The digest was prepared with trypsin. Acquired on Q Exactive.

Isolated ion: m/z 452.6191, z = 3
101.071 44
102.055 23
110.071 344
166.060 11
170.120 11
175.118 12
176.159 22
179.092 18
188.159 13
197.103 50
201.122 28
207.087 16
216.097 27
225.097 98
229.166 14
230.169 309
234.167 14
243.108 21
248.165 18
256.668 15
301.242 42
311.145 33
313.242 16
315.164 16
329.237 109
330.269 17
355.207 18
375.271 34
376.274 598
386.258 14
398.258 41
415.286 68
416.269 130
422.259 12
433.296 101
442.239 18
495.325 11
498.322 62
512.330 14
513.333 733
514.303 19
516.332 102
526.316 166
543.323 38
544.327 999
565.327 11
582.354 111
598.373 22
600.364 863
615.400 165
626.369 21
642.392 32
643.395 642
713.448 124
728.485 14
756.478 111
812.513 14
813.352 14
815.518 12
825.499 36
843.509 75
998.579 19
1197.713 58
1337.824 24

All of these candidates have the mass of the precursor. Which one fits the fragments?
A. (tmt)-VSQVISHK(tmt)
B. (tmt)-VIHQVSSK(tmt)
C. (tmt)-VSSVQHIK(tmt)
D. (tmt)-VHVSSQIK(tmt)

Candidate A.

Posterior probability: 0.99
Peak annotations:
| m/z | ion |
|---|---|
| 101.071 | Imm-Q |
| 110.071 | Imm-H |
| 197.103 | SH-CO internal |
| 201.122 | IS internal |
| 207.087 | SH-H2O internal |
| 216.097 | SQ internal |
| 225.097 | SH internal |
| 230.169 | intact tag |
| 301.242 | a1 |
| 315.164 | SQV internal |
| 329.237 | b1 |
| 376.274 | y1 |
| 398.258 | b2-H2O |
| 416.269 | b2 |
| 495.325 | y2-H2O |
| 513.333 | y2 |
| 514.303 | y7++ |
| 516.332 | a3 |
| 526.316 | b3-H2O |
| 544.327 | b3 |
| 582.354 | y3-H2O |
| 600.364 | y3 |
| 615.400 | a4 |
| 626.369 | b4-NH3 |
| 643.395 | b4 |
| 713.448 | y4 |
| 728.485 | a5 |
| 756.478 | b5 |
| 812.513 | y5 |
| 815.518 | a6 |
| 825.499 | b6-H2O |
| 843.509 | b6 |